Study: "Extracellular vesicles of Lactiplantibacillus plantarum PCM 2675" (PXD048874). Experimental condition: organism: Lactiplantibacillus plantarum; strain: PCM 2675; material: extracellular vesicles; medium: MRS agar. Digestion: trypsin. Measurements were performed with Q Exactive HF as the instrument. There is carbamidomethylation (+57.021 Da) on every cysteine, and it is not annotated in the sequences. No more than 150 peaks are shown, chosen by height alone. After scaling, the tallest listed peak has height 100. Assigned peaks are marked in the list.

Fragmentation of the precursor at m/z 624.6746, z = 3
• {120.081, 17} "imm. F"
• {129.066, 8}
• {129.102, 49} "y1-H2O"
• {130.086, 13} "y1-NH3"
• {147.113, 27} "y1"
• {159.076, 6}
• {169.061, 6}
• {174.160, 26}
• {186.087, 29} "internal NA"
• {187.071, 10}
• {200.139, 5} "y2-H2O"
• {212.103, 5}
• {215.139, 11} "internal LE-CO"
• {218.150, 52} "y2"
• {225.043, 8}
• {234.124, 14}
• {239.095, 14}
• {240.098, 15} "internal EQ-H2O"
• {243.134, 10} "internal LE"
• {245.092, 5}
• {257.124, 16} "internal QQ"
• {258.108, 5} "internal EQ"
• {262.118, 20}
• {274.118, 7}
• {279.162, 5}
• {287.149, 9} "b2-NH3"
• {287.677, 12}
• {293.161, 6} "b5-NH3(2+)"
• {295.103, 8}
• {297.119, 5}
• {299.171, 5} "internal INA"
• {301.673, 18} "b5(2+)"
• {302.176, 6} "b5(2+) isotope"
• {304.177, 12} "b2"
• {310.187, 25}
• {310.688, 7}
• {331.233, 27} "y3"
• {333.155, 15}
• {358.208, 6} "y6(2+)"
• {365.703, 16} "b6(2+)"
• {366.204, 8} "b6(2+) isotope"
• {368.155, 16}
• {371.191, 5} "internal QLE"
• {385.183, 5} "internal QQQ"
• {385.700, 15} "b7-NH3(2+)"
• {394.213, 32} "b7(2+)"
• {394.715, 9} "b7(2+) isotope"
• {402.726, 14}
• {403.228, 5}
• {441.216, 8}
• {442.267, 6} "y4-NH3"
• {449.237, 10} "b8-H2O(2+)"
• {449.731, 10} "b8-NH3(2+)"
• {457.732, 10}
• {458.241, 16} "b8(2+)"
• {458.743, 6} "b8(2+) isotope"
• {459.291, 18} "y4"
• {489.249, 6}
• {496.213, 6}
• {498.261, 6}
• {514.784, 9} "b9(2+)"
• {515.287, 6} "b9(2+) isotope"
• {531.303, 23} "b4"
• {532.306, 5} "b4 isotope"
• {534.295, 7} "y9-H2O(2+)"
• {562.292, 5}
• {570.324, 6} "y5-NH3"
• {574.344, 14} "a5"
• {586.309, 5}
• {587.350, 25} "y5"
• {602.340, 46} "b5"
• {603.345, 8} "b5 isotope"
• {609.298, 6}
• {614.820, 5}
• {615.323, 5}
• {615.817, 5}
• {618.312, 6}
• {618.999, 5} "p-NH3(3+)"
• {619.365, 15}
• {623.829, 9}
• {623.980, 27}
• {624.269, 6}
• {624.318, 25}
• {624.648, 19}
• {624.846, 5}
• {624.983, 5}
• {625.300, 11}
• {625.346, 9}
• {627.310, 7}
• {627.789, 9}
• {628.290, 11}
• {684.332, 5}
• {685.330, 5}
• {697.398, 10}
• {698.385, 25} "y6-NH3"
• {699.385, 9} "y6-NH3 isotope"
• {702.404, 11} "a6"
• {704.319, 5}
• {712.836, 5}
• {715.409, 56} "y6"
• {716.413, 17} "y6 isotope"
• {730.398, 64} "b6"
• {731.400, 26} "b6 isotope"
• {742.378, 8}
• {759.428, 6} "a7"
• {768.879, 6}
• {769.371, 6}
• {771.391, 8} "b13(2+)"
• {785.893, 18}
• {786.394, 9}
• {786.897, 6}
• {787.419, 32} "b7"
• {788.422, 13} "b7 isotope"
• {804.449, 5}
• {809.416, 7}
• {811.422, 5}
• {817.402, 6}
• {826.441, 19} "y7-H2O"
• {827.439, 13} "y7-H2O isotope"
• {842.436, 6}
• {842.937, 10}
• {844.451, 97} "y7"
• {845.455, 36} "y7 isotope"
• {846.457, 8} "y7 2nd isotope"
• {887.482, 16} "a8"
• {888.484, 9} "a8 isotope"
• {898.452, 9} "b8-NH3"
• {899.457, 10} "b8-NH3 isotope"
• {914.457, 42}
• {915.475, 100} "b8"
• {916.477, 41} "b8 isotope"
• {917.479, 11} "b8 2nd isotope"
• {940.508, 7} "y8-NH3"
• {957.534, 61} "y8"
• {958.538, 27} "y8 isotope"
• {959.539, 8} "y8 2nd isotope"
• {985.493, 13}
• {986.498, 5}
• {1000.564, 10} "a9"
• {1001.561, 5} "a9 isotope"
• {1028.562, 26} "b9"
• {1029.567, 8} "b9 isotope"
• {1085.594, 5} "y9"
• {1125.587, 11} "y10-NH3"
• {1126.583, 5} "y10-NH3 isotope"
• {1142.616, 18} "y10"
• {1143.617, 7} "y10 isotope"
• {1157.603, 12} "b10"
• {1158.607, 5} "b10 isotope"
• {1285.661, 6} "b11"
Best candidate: FRINAQGQLEQQQLAK
ID confidence: 99%
Competing matches: n/a
Mods: none
Chemical formula: C81H134N26O25
Mass error: +0.3 ppm
Observed mass: 1871.002 Da
Residues whose order the peaks leave open: F1-R2, I3-N4